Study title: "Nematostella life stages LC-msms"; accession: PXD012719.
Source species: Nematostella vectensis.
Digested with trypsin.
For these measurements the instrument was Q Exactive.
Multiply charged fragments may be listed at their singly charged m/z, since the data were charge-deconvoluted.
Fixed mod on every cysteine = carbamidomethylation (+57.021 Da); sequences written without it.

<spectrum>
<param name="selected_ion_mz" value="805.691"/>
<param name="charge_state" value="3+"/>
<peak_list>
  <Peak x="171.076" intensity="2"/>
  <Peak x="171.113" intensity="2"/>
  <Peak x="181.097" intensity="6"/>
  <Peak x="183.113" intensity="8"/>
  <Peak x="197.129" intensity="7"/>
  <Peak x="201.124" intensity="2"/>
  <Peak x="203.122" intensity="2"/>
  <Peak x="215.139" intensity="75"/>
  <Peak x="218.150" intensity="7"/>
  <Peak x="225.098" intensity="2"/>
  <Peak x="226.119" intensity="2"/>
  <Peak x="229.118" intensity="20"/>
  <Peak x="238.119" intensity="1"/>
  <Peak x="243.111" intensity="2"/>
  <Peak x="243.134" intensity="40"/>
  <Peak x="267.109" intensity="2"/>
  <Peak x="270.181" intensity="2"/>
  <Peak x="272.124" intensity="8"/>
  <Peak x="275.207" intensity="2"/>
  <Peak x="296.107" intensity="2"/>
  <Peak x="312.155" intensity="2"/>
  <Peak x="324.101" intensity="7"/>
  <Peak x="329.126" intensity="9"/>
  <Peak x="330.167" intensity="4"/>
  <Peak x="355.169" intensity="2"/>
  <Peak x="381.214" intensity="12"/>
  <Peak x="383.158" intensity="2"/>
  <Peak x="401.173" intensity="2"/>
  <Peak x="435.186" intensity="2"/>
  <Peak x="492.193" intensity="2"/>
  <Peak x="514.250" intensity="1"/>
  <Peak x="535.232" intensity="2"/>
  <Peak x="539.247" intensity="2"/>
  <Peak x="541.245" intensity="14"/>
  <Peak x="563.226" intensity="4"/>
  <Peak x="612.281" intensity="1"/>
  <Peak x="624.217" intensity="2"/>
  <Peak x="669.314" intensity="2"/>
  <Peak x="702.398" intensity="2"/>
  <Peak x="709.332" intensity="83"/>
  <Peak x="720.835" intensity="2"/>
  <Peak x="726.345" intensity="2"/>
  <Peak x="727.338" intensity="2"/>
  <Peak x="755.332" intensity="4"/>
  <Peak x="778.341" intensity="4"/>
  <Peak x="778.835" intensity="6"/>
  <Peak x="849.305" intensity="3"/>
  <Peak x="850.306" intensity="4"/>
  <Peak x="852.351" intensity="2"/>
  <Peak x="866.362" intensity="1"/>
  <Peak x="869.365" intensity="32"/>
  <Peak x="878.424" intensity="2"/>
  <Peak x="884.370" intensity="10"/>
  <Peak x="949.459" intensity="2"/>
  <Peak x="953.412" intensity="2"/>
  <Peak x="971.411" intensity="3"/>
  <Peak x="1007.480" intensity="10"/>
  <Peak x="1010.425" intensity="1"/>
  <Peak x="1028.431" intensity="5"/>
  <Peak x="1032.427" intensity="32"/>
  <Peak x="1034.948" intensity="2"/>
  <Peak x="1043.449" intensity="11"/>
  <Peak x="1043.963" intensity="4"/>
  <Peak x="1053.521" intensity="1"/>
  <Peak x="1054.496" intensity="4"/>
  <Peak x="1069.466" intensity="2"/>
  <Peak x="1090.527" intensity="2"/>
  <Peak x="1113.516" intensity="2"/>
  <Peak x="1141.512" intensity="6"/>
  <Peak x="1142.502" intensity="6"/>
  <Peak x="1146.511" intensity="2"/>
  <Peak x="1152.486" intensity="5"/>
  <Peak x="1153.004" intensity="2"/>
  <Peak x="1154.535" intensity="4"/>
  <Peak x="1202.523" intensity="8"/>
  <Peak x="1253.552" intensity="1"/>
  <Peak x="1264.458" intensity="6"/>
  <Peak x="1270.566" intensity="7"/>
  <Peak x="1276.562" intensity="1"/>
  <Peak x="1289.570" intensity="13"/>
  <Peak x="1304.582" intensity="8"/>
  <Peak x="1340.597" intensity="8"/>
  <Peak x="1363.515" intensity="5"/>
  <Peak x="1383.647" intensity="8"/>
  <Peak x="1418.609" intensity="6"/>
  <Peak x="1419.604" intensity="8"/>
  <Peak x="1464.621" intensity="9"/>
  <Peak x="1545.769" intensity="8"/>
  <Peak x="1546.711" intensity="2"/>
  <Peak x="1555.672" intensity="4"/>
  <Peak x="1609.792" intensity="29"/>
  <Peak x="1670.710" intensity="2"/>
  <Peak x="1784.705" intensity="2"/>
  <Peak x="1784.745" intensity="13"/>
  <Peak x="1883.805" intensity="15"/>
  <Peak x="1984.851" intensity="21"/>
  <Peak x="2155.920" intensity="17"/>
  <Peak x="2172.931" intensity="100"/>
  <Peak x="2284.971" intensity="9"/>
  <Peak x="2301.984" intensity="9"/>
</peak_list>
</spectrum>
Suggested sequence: LESTTVNDHESGIYCPACYAK
ID confidence: very strong
Mods: only the fixed ones
Molecular formula: C102H155N27O37S2
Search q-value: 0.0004
Protein's organism: Nematostella vectensis
Order not shown by the fragments: A20-K21
Identified fragments: 171.113: internal GI, 201.124: y2-NH3, 215.139: a2, 218.150: y2, 243.134: b2, 267.109: internal HE, 296.107: internal YC-CO, 312.155: b3-H2O, 324.101: internal YC, 329.126: internal CPA, 330.167: b3, 355.169: y6(2+), 381.214: y3, 435.186: y7(2+), 492.193: internal YCPA, 514.250: b5-H2O, 541.245: y4, 563.226: internal PACYA, 612.281: y5, 709.332: y6, 778.341: y13(2+), 852.351: y7-NH3, 869.365: y7, 884.370: y15-NH3(2+), 1032.427: y8, 1034.948: y18-NH3(2+), 1043.449: y18(2+), 1142.502: y20-H2O(2+), 1202.523: y10, 1270.566: b12, 1289.570: y11, 1383.647: b13, 1418.609: y12, 1419.604: y12 iso1, 1546.711: b14, 1555.672: y13, 1670.710: y14, 1784.745: y15, 1883.805: y16, 1984.851: y17, 2155.920: y19-NH3, 2172.931: y19, 2284.971: y20-NH3, 2301.984: y20